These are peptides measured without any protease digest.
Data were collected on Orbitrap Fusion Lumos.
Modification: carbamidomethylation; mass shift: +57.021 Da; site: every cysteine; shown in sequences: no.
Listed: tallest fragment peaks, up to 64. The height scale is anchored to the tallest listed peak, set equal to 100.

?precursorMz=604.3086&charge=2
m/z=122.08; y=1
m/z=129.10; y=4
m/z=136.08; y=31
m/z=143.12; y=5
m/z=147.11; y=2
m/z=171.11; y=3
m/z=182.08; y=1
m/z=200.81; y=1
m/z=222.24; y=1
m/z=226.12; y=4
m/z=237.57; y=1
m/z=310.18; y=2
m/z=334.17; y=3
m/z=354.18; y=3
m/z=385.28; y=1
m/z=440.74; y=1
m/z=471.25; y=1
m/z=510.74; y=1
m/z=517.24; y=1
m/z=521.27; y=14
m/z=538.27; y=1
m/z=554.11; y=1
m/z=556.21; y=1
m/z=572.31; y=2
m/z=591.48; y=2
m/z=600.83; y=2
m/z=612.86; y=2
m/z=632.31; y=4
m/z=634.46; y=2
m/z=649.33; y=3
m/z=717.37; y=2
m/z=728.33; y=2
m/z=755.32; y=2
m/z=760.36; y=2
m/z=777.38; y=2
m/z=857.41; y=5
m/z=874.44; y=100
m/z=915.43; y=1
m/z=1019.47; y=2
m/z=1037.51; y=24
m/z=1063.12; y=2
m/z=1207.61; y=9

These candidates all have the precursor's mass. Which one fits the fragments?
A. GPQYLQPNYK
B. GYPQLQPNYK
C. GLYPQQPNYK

C
Ion matches (b and y): 4 for A, 4 for B and 9 for C.

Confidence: confident
Assignments: 147.11: y1; 310.18: y2; 521.27: y4; 649.33: y5; 777.38: y6; 874.44: y7; 1037.51: y8; 171.11: b2; 334.17: b3; 129.10: y1-H2O; 632.31: y5-NH3; 760.36: y6-NH3; 857.41: y7-NH3; 510.74: y8-NH3^2; 143.12: a2; 1207.61: p; 226.12: int. PQ; 354.18: int. PQQ; 517.24: int. YPQQ; 728.33: int. PQQPNY; 136.08: immonium Y